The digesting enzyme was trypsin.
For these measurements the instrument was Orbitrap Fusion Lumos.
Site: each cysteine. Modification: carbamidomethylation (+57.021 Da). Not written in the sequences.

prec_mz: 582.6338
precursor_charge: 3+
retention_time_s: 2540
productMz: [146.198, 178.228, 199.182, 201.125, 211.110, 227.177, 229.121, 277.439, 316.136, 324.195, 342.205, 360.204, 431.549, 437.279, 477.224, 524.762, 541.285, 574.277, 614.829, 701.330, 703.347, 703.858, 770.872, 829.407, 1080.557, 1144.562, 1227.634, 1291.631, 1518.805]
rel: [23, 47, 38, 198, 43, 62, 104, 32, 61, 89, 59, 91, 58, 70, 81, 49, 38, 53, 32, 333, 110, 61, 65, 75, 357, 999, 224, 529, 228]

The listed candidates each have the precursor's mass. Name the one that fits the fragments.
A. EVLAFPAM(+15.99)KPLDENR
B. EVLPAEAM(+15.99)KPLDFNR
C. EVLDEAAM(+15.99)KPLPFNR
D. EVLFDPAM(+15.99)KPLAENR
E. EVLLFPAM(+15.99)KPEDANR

Pick E, EVLLFPAM(+15.99)KPEDANR. For the b and y ions, the match counts are 2 for A, 2 for B, 2 for C, 3 for D and 7 for E.

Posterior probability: 0.99
Interpreted peaks: 199.182 (internal LL-CO), 201.125 (a2), 211.110 (b2-H2O), 227.177 (internal LL), 229.121 (b2), 316.136 (internal PAM(+15.99)), 324.195 (b3-H2O), 342.205 (b3), 360.204 (y3), 437.279 (b4-H2O), 541.285 (internal PAM(+15.99)KP), 701.330 (y6), 829.407 (y7), 1080.557 (y10-CH4SO), 1144.562 (y10), 1227.634 (y11-CH4SO), 1291.631 (y11)